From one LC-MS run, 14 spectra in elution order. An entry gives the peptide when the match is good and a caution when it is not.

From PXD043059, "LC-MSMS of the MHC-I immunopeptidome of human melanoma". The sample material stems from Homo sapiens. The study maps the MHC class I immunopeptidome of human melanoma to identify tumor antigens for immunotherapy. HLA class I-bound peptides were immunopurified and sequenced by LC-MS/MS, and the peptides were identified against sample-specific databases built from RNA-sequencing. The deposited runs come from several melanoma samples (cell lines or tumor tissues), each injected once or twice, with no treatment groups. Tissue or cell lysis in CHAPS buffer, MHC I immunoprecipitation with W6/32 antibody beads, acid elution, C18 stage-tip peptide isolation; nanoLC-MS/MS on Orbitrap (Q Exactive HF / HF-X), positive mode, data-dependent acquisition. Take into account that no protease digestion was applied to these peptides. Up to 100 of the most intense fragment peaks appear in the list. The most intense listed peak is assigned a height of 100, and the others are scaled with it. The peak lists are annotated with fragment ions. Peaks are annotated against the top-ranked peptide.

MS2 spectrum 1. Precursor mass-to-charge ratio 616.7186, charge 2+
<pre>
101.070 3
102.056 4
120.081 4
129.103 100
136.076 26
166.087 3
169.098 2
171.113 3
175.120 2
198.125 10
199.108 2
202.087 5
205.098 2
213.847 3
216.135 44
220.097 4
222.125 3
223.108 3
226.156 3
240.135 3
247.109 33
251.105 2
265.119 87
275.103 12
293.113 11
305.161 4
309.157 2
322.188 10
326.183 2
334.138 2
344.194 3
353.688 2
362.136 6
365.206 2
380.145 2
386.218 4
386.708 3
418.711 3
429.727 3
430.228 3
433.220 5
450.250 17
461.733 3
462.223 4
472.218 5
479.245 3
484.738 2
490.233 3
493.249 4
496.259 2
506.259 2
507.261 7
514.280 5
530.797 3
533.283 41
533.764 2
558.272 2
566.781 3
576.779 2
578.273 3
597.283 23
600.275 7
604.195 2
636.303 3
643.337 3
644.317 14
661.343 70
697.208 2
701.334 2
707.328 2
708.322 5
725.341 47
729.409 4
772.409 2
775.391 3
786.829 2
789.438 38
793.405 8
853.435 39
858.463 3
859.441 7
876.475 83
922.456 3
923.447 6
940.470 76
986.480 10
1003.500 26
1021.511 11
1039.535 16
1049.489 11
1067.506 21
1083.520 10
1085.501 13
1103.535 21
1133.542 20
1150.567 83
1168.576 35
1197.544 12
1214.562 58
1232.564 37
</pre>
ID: not identified

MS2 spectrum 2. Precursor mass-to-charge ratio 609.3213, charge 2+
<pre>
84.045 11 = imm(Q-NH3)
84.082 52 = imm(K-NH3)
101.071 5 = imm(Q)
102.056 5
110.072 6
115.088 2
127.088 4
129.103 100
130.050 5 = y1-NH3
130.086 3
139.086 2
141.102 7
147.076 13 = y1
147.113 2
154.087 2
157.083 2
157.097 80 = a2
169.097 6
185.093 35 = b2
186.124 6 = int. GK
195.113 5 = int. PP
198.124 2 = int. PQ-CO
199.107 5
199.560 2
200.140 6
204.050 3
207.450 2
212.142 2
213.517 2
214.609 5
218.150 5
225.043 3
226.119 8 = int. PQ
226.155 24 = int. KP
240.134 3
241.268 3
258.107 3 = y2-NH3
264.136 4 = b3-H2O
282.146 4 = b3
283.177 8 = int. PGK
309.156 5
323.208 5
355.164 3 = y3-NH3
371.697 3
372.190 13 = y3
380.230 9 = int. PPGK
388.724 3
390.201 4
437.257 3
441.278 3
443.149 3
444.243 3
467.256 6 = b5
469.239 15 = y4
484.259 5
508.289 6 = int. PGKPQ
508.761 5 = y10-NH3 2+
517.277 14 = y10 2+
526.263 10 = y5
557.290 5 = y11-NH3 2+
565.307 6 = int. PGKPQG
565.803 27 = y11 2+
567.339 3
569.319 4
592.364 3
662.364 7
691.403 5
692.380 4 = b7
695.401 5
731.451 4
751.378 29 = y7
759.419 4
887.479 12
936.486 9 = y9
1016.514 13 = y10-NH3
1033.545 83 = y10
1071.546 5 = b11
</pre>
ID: SPPGKPQGPPQQ
Estimated confidence: 95%
Other contenders: none in contention
Monoisotopic mass: 1216.6200 Da

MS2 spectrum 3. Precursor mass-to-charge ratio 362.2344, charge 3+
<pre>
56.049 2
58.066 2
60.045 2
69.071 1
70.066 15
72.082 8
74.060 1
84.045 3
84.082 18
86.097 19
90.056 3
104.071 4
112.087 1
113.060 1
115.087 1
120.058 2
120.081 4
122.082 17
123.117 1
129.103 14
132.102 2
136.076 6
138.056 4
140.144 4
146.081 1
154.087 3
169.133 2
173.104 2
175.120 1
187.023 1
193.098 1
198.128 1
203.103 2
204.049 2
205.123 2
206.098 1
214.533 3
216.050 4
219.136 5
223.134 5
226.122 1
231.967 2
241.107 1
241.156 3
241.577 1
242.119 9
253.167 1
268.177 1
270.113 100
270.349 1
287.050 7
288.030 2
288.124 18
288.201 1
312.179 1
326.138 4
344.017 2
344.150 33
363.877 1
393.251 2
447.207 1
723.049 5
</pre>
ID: none found

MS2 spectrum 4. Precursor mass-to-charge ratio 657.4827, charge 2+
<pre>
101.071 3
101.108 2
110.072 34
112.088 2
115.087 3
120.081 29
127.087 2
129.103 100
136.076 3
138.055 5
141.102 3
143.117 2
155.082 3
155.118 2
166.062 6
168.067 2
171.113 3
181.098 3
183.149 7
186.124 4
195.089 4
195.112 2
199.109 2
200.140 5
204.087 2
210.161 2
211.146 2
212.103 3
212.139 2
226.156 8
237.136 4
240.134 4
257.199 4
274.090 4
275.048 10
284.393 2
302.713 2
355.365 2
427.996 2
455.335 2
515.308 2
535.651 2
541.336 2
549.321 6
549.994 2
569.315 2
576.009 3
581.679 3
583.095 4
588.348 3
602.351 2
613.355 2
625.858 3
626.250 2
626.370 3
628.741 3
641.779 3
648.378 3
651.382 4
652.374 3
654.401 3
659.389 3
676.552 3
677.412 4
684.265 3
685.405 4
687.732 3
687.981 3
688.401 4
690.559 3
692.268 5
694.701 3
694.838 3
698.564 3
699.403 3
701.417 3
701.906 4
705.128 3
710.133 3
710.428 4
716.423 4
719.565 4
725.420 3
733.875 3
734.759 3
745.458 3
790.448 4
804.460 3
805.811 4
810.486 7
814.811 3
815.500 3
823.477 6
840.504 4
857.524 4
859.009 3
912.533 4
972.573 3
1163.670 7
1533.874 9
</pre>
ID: no peptide assigned

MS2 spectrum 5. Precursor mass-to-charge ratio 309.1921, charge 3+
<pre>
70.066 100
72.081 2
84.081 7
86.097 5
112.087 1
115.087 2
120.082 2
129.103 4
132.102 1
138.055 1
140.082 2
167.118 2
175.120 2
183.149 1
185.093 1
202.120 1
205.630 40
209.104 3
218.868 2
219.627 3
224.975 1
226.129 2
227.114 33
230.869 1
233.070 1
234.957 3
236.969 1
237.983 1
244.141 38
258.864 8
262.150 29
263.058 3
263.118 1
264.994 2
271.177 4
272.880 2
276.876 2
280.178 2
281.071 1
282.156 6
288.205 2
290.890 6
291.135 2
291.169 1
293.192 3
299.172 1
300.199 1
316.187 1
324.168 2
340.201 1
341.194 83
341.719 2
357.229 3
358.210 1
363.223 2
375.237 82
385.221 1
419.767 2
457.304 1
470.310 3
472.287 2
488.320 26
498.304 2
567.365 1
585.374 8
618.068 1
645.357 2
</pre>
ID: unidentified

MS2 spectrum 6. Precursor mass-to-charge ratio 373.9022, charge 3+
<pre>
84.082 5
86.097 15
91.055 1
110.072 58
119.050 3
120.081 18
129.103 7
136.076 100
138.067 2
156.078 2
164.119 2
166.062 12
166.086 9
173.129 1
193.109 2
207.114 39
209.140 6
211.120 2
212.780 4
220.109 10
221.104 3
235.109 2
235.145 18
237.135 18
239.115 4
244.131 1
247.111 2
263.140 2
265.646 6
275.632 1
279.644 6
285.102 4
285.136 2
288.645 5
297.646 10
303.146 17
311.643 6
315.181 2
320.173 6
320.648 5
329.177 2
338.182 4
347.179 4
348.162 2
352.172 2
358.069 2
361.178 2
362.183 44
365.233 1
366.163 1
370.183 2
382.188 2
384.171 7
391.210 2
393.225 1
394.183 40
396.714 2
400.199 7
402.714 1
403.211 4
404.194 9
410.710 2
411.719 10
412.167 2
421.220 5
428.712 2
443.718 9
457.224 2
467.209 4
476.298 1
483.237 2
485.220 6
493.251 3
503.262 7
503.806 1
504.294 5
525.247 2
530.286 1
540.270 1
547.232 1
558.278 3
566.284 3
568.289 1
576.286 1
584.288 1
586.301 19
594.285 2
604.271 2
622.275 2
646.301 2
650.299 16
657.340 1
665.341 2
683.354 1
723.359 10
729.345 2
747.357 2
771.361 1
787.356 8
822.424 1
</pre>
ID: no reliable match

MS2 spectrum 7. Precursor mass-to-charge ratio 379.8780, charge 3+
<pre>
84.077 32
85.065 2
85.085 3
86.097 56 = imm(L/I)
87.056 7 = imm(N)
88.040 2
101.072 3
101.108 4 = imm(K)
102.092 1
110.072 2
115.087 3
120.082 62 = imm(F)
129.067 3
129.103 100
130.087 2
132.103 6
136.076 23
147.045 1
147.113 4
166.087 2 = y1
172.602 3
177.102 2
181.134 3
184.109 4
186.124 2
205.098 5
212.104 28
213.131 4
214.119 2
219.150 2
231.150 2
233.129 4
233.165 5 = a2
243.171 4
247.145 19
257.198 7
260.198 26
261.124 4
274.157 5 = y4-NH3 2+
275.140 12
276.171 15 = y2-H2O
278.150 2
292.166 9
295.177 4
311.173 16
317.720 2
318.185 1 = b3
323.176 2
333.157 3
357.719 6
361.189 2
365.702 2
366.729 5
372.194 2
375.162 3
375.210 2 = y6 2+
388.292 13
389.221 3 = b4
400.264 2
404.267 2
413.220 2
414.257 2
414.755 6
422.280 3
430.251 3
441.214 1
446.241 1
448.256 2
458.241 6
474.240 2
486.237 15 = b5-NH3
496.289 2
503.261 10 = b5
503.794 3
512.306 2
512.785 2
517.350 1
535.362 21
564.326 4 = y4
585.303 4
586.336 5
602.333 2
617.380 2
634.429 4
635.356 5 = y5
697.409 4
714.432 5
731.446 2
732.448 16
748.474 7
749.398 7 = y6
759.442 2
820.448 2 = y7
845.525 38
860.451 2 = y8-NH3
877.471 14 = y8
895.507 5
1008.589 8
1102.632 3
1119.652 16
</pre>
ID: LFGANANRKF
Estimated confidence: 95%
Other contenders: none in contention
Monoisotopic mass: 1136.6091 Da
Apparently also in the isolation window: KYPNVFKKI, 3+, precursor 379.57. Ions: 132.103 (y1), 260.198 (y2), 292.166 (b2), 388.292 (y3), 535.362 (y4), 602.333 (b5), 634.429 (y5), 748.474 (y6), 845.525 (y7), 1008.589 (y8)

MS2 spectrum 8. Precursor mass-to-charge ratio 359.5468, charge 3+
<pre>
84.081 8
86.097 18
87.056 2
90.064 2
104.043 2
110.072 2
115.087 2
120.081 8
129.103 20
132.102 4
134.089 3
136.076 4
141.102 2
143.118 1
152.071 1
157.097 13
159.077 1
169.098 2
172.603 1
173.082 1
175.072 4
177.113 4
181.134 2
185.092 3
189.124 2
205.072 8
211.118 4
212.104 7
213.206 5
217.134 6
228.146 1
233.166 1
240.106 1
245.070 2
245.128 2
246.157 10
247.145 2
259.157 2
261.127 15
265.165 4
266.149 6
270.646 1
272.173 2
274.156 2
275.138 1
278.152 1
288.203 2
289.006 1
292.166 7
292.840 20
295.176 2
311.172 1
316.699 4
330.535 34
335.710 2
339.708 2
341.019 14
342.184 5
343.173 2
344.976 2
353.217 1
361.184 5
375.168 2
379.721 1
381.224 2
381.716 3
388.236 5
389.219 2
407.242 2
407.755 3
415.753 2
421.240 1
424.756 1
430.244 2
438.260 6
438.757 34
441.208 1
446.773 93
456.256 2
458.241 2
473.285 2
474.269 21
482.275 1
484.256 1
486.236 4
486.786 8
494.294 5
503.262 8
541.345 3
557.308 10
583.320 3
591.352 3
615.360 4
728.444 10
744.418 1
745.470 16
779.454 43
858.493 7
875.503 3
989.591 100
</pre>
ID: not identified

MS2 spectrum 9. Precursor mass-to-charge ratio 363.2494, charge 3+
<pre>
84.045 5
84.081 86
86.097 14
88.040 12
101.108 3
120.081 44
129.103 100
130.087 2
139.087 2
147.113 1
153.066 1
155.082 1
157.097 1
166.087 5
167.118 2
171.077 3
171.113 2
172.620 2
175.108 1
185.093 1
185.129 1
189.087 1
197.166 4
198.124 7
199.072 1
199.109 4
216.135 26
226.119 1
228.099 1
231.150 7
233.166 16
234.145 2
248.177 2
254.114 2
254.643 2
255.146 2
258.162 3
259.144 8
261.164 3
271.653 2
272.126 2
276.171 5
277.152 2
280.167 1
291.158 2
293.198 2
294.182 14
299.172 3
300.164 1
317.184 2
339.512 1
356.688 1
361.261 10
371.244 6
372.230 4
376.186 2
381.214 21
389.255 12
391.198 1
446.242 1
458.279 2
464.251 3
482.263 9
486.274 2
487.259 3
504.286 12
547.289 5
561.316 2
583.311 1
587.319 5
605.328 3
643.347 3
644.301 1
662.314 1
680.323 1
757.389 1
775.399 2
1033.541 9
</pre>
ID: no peptide assigned

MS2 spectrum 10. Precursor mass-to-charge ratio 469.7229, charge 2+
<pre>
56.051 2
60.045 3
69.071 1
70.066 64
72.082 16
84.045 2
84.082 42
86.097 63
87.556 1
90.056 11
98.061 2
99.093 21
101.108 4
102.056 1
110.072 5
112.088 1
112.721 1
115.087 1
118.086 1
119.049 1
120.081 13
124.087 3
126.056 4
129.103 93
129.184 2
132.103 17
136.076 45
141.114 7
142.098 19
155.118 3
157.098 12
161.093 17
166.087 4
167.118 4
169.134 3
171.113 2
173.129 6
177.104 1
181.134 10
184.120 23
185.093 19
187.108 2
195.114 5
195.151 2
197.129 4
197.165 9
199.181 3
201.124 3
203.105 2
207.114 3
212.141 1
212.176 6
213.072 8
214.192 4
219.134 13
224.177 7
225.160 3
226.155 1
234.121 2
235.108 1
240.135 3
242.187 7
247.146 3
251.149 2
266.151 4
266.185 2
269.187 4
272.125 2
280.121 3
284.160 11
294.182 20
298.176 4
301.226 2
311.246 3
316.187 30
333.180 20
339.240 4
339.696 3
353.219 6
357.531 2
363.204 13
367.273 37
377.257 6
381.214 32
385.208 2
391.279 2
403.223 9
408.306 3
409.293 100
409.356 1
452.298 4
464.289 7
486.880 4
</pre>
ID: not identified

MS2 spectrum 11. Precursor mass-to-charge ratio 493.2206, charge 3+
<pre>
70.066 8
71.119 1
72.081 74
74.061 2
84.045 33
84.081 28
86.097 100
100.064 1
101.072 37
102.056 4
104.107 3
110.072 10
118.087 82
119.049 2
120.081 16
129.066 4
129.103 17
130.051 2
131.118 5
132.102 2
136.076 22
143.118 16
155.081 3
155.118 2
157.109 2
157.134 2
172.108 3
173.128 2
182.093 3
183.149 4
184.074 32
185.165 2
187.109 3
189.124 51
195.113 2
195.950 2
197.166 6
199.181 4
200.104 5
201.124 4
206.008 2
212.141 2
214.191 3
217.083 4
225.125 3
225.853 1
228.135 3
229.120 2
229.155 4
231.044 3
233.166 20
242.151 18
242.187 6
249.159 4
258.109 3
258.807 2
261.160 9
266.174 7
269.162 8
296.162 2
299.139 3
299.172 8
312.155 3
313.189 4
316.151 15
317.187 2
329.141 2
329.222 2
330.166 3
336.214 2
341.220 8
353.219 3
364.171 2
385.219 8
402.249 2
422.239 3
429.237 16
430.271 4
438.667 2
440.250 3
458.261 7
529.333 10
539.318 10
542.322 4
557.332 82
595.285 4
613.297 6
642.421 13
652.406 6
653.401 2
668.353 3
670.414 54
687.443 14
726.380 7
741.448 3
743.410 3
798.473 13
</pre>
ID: not identified

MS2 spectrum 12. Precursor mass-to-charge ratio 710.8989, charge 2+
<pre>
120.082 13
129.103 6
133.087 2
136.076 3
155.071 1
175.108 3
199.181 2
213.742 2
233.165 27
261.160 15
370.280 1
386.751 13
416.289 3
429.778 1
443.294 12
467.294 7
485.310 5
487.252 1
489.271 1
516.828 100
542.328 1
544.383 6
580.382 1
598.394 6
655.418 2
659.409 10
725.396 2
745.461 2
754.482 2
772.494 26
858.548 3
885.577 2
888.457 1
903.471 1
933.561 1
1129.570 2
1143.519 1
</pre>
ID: no peptide assigned

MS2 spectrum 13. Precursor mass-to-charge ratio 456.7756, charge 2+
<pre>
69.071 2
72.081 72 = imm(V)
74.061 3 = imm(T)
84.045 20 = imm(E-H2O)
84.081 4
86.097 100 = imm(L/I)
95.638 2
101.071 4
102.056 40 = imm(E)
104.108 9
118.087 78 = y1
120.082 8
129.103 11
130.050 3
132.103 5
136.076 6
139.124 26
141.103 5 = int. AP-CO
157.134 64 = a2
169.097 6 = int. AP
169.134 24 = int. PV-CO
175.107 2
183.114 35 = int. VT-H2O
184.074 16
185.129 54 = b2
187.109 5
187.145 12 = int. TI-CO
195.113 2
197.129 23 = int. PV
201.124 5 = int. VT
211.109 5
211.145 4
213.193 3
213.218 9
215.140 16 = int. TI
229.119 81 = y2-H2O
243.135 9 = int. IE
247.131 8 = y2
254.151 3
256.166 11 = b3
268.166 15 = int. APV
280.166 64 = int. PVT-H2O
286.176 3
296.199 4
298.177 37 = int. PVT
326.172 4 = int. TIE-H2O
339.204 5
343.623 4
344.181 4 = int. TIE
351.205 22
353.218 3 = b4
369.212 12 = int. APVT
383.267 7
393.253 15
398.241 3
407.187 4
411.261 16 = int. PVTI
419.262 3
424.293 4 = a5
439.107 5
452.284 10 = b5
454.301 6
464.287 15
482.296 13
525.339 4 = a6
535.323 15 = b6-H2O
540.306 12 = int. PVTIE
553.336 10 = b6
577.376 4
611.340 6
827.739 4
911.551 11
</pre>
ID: ALAPVTIEV
Estimated confidence: 95%
Other contenders: none in contention
Monoisotopic mass: 911.5328 Da

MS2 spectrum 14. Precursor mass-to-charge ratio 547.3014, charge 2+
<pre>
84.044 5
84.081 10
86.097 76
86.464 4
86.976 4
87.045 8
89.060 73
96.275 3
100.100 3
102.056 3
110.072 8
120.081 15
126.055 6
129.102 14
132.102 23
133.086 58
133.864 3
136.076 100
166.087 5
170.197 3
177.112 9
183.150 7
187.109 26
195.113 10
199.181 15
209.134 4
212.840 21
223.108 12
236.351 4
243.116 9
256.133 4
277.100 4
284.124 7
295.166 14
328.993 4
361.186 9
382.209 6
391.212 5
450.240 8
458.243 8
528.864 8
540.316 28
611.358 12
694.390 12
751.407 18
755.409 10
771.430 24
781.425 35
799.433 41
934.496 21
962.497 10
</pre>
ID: not identified